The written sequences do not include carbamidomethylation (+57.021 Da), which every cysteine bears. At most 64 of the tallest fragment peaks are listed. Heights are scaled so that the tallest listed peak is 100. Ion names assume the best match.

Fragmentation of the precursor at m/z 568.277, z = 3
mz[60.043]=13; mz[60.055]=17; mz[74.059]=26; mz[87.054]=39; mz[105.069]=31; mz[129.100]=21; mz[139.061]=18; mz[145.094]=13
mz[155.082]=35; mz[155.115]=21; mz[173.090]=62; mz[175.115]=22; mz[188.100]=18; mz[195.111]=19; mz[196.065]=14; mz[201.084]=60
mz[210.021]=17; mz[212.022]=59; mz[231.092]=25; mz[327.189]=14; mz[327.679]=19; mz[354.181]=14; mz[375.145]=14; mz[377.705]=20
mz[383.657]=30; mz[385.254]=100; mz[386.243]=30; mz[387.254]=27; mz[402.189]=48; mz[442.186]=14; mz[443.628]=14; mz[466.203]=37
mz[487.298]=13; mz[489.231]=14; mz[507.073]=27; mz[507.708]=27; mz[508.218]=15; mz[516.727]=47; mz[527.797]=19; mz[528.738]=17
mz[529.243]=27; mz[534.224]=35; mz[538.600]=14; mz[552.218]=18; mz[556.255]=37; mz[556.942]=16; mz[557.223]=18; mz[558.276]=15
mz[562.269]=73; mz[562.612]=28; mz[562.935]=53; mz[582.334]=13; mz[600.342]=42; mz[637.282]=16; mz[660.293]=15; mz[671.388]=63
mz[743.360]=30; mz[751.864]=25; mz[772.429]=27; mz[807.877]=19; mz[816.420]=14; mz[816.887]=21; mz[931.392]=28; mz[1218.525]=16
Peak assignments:
- imm. T, 74.059
- imm. N, 87.054
- a2, 173.090
- b2, 201.084
- y6-H2O^2, 327.189
- y6-NH3^2, 327.679
- y3, 385.254
- b8^2, 466.203
- b9-NH3^2, 508.218
- b9^2, 516.727
- parent-H2O^3, 562.269
- parent-NH3^3, 562.612
- y5-H2O, 582.334
- y5, 600.342
- y6, 671.388
- y13-NH3^2, 743.360
- y13^2, 751.864
- y7, 772.429
- y14-NH3^2, 807.877
- b8, 931.392
Candidate: AENKTEEETANTPIR
How sure: 90%
Modifications: none
Molecular formula: C69H115N21O29
Calculated mass: 1701.8170 Da
Share of listed intensity explained: 44%
From protein: Small ribosomal subunit protein uS19 (rps19, I3R7Q5)
Location: 58-72
Precursor neutral mass: 1701.809 Da
Residues the ladder does not order: A1-E2, N3-E8, N11-T12, P13-R15

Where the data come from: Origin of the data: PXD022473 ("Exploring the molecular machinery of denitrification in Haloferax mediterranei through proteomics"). Source species: Haloferax mediterranei ATCC 33500. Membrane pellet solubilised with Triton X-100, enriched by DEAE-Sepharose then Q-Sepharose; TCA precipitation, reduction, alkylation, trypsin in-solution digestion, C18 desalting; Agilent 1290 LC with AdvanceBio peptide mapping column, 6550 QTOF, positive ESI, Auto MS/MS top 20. Conditions of this sample: strain: R-4 (ATCC 33500); material: membrane fraction (detergent micelles); genotype: wild type; treatment: anaerobic with 50 mM nitrate (denitrifying); time: 6 days anaerobic incubation; medium: 20% salt water with 0.5% yeast extract; extract: Triton X-100 solubilised membrane proteins; method: reversed-phase peptide LC, positive ESI QTOF, Auto MS/MS. Proteolysis: trypsin. Fragmentation was done with CID.